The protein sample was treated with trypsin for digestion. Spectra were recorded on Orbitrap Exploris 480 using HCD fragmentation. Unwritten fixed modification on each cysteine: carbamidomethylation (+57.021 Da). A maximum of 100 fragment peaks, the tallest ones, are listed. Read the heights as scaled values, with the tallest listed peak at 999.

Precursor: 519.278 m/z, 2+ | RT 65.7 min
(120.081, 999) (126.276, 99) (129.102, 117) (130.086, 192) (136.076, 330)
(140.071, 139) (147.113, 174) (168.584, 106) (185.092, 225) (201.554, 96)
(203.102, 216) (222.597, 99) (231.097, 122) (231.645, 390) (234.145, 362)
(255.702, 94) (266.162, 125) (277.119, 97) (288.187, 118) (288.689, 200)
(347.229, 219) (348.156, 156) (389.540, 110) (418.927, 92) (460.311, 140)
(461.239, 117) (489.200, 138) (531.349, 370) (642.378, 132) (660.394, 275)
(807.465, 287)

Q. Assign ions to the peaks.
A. 120.08: immonium F, 129.10: y1-H2O, 130.09: y1-NH3, 147.11: y1, 203.10: a2, 231.10: b2, 234.15: y2, 277.12: int(FE), 347.23: y3, 348.16: int(FEA), 460.31: y4, 461.24: int(FEAI), 489.20: b4-H2O, 531.35: y5, 642.38: y6-H2O, 660.39: y6, 807.47: y7

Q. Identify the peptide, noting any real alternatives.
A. ETFEAIISK [confident, 99%]